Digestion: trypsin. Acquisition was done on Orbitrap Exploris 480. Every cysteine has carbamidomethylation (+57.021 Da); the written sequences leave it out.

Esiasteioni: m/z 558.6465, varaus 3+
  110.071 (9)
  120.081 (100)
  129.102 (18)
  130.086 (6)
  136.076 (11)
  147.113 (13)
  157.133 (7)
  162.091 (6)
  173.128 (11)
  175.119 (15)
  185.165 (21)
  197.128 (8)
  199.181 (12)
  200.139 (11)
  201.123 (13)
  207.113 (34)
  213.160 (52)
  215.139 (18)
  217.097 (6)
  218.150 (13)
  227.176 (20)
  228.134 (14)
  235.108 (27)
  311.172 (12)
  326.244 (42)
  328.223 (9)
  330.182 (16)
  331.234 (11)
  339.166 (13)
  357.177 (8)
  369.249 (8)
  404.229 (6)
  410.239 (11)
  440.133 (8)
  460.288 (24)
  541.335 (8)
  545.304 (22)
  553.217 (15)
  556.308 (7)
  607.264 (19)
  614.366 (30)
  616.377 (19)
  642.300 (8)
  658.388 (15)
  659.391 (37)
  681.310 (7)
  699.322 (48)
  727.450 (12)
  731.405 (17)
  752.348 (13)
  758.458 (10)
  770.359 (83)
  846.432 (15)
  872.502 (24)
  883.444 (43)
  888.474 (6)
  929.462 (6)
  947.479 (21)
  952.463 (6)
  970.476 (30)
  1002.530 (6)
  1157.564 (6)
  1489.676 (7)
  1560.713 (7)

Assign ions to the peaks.
175.119,y1
460.288,y4
616.377,y6
731.405,y7
846.432,y8
947.479,y9
404.229,b4
614.366,b6
727.450,b7
929.462,y9-18
328.223,internal-LIT
120.081,immonium F

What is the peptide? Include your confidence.
- KFGAPLITN(deam)DGVTIAR (confidence 99%)

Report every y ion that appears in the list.
y1, y4, y6, y7, y8 and y9.